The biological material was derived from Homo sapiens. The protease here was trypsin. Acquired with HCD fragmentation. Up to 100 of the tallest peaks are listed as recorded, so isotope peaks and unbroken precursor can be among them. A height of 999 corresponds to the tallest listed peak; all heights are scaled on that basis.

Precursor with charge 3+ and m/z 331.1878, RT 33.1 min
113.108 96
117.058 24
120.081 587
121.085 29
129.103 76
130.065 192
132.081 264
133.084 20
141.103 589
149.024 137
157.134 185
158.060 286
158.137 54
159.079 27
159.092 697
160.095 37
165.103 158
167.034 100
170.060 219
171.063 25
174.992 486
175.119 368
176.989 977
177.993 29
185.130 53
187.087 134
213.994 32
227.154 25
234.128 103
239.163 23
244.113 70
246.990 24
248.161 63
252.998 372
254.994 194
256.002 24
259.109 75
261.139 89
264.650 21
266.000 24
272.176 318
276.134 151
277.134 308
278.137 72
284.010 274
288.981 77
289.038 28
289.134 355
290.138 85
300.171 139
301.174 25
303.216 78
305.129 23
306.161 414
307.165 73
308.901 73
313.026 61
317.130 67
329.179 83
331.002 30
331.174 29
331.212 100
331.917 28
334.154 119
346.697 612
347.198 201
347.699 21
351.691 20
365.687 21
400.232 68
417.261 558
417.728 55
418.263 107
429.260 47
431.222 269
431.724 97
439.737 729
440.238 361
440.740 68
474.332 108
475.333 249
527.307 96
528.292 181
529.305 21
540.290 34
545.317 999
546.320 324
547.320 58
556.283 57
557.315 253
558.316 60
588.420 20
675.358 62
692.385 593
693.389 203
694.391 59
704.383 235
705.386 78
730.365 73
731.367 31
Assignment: IWFQNKR
Chance of being right: 0.99
Competing matches: nothing close
Modified residues: none
Molecular formula: C47H70N14O10
Theoretical neutral mass: 990.5399 Da
Precursor error: +1.6 ppm
Intensity explained: 51%
Observed mass: 990.542 Da
Stretches of unproven order: none
Annotated peaks:
y1 175.119
y2 303.216
y3 417.261
y4 545.317
y5 692.385
y5++ 346.697
y6++ 439.737
b2 300.171
y3-NH3 400.232
y4-H2O 527.307
y4-NH3 528.292
y4-NH3++ 264.650
y5-NH3 675.358
y6-NH3++ 431.222
a2 272.176
int. FQ 276.134
int. WF-CO 306.161
int. WF 334.154
imm F 120.081
imm W 159.092
imm F iso1 121.085
imm W iso1 160.095
b2 iso1 301.174
int. WF-CO iso1 307.165
y5++ iso1 347.198
y5++ iso2 347.699
y3 iso1 418.263
y6-NH3++ iso1 431.724
y6++ iso1 440.238
y6++ iso2 440.740
y4 iso1 546.320
y4 iso2 547.320
y5 iso1 693.389
y5 iso2 694.391